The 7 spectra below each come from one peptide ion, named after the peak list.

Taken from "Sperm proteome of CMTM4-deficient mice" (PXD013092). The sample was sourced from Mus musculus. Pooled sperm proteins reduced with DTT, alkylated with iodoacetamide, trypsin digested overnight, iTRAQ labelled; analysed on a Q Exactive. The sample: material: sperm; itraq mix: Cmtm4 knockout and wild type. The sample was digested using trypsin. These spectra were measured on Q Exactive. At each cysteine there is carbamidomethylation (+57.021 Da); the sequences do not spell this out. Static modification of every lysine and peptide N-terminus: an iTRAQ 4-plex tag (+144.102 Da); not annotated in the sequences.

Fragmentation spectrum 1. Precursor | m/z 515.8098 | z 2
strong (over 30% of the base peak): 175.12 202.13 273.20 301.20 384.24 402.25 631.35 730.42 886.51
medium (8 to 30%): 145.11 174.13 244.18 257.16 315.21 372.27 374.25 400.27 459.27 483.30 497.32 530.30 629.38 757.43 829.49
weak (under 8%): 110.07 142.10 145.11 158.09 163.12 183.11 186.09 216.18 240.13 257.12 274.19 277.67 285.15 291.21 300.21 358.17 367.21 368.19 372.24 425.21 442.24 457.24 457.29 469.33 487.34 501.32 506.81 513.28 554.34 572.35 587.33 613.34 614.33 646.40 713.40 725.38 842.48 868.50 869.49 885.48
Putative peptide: GVVTAGQVR
Probability: 0.99
Calculated mass: 1029.6053 Da
Precursor mass error: -0.2 ppm
Protein match: Nuclear pore membrane glycoprotein 210-like (Nup210l, Q9D2F7)
Residues: 508-516
Taxon: Mus musculus
Fragment annotation:
tag ion 145.11
y1-NH3 158.09
a1 174.13
y1 175.12
GQ internal 186.09
b1 202.13
AGQ internal 257.12
y2-NH3 257.16
a2 273.20
y2 274.19
GQV internal 285.15
b2 301.20
TAGQ internal 358.17
a3 372.27
y3-H2O 384.24
b3 400.27
y3 402.25
y4-NH3 442.24
y4 459.27
b4-H2O 483.30
b4 501.32
precursor-H2O(2+) 506.81
y5-NH3 513.28
y5 530.30
b5-H2O 554.34
b5 572.35
y6-H2O 613.34
y6-NH3 614.33
b6 629.38
y6 631.35
y7-NH3 713.40
y7 730.42
b7 757.43
y8 829.49

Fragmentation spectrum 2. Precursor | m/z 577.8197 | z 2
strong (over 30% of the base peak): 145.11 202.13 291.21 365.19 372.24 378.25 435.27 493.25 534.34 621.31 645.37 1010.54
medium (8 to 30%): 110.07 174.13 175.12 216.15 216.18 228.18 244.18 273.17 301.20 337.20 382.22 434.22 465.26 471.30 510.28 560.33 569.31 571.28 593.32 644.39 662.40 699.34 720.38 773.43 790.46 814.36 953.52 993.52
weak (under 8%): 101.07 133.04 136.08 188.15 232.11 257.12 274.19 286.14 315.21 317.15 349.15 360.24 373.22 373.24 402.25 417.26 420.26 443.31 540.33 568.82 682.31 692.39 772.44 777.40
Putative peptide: GYQQVGSK
Probability: 0.90
Calculated mass: 1153.6335 Da
Precursor mass error: -7.5 ppm
Protein match: Protein disulfide isomerase Creld1 (Creld1, Q91XD7)
Residues: 295-302
Taxon: Mus musculus
Fragment annotation:
imm Q 101.07
imm Y 136.08
tag ion 145.11
a1 174.13
b1 202.13
QQ internal 257.12
y1-NH3 274.19
y1 291.21
a2 337.20
y2-H2O 360.24
b2 365.19
y2 378.25
y3-H2O 417.26
y3 435.27
a3 465.26
b3 493.25
y4 534.34
precursor-H2O(2+) 568.82
precursor-NH3(2+) 569.31
a4 593.32
b4 621.31
y5-H2O 644.39
y5-NH3 645.37
y5 662.40
a5 692.39
b5 720.38
y6-H2O 772.44
y6-NH3 773.43
b6 777.40
y6 790.46
y7 953.52

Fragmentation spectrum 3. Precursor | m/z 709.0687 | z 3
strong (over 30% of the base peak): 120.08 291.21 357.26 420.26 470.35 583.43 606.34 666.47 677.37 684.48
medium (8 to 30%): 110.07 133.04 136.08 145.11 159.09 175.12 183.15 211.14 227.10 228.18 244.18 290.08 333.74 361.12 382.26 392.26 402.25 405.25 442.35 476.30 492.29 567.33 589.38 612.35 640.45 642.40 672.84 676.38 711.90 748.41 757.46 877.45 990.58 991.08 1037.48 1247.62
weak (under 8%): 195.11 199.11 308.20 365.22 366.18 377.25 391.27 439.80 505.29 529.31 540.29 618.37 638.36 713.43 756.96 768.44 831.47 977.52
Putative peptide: VILITPPPLCEAAWEK
Probability: 0.99
Calculated mass: 2124.1897 Da
Precursor mass error: -2.5 ppm
Protein match: Isoamyl acetate-hydrolyzing esterase 1 homolog (Iah1, Q9DB29)
Residues: 128-143
Taxon: Mus musculus
Fragment annotation:
imm C(cam) 133.04
tag ion 145.11
imm W 159.09
PL-CO internal 183.15
PP internal 195.11
TP internal 199.11
PL internal 211.14
b1 244.18
CE internal 290.08
y1 291.21
PPL internal 308.20
b2 357.26
CEA internal 361.12
y2-H2O 402.25
PPPL internal 405.25
y2 420.26
a3 442.35
b3 470.35
b4 583.43
y3 606.34
b5-H2O 666.47
y10(2+) 672.84
y4 677.37
b5 684.48
y5 748.41
y6 877.45
y7 1037.48
y9 1247.62

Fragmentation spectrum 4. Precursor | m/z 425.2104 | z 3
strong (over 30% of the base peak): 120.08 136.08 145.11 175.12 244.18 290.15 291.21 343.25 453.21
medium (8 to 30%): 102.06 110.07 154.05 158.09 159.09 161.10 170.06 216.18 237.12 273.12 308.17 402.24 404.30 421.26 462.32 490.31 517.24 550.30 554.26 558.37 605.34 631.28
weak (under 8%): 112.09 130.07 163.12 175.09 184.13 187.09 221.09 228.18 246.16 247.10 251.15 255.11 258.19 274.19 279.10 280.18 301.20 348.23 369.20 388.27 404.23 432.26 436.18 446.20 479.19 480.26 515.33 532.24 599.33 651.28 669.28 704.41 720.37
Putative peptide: VVFDDTYDR
Probability: 0.99
Calculated mass: 1272.6108 Da
Precursor mass error: -1.1 ppm
Protein match: Carbonic anhydrase 3 (Ca3, P16015)
Residues: 68-76
Taxon: Mus musculus
Fragment annotation:
imm R-NH3 112.09
imm F 120.08
imm Y 136.08
tag ion 145.11
y1-NH3 158.09
y1 175.12
a1 216.18
b1 244.18
y2-NH3 273.12
YD internal 279.10
y2 290.15
b2 343.25
y3-NH3 436.18
y3 453.21
a3 462.32
b3 490.31
y4 554.26
b4 605.34
y5-H2O 651.28
y5 669.28
b5 720.37

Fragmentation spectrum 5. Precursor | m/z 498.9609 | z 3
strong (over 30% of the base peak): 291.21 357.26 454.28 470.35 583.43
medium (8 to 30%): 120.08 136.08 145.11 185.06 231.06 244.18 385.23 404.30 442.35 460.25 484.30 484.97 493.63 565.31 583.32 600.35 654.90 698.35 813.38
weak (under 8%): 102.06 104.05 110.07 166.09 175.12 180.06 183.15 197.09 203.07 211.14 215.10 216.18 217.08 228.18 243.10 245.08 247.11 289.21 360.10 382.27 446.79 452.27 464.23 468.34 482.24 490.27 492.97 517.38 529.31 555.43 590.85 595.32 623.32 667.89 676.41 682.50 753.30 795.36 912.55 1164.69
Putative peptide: VLLLVDDEYK
Probability: 0.99
Calculated mass: 1493.8585 Da
Precursor mass error: +1.6 ppm
Protein match: ER membrane protein complex subunit 1 (Emc1, Q8C7X2)
Residues: 643-652
Taxon: Mus musculus
Fragment annotation:
imm E 102.06
imm Y 136.08
tag ion 145.11
DD-CO internal 203.07
VD internal 215.10
a1 216.18
DE-CO internal 217.08
DD internal 231.06
b1 244.18
DE internal 245.08
y1 291.21
b2 357.26
DDE internal 360.10
a3 442.35
y2 454.28
b3 470.35
a4 555.43
y3-H2O 565.31
y3 583.32
b4 583.43
b5 682.50
y4 698.35
y5-H2O 795.36
y5 813.38
b7 912.55

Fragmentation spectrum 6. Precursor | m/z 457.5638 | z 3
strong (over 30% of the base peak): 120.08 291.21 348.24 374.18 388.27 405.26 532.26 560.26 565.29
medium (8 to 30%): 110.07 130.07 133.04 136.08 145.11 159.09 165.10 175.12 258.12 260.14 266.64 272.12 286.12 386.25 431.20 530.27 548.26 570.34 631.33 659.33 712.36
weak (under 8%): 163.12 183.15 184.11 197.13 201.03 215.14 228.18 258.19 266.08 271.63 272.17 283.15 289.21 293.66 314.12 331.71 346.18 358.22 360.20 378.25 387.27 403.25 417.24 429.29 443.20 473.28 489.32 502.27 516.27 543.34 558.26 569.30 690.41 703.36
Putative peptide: DNWVFCGGK
Probability: 0.99
Calculated mass: 1369.6692 Da
Precursor mass error: +0.2 ppm
Protein match: Protein FAM3C (Fam3c, Q91VU0)
Residues: 180-188
Taxon: Mus musculus
Fragment annotation:
imm F 120.08
imm C(cam) 133.04
tag ion 145.11
imm W 159.09
b1 260.14
y4(2+) 283.15
y1 291.21
a2 346.18
y2 348.24
b2 374.18
y3 405.26
a3 532.26
y4-NH3 548.26
b3 560.26
y4 565.29
a4 631.33
b4 659.33
y5 712.36

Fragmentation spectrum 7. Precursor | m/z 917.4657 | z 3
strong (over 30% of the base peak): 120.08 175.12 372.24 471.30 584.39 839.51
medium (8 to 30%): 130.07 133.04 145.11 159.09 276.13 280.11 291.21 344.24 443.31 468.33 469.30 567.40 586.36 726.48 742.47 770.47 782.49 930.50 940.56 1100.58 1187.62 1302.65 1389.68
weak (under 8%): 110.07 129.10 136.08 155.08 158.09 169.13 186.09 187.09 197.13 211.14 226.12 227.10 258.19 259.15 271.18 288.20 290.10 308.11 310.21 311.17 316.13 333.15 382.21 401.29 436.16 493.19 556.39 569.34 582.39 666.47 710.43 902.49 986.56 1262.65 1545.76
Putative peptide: GGLVLWCFQGVSDSCTGPVNALIR
Probability: 0.99
Calculated mass: 2749.3802 Da
Precursor mass error: -1.8 ppm
Protein match: Signal recognition particle receptor subunit alpha (Srpra, Q9DBG7)
Residues: 11-34
Taxon: Mus musculus
Fragment annotation:
imm F 120.08
imm C(cam) 133.04
tag ion 145.11
GP internal 155.08
y1-NH3 158.09
imm W 159.09
PV-CO internal 169.13
y1 175.12
QG internal 186.09
PV internal 197.13
b2 259.15
y2-NH3 271.18
FQ internal 276.13
CF-CO internal 280.11
y2 288.20
SDS internal 290.10
CF internal 308.11
PVN internal 311.17
FQG internal 333.15
a3 344.24
b3 372.24
PVNA internal 382.21
y3 401.29
CFQ internal 436.16
a4 443.31
b4 471.30
CFQG internal 493.19
a5 556.39
y5-NH3 569.34
b5 584.39
y5 586.36
a6 742.47
b6 770.47
y7 782.49
y8 839.51
b7 930.50
y9 940.56
y10 1100.58
y11 1187.62
b10 1262.65
y12 1302.65
y13 1389.68
y15 1545.76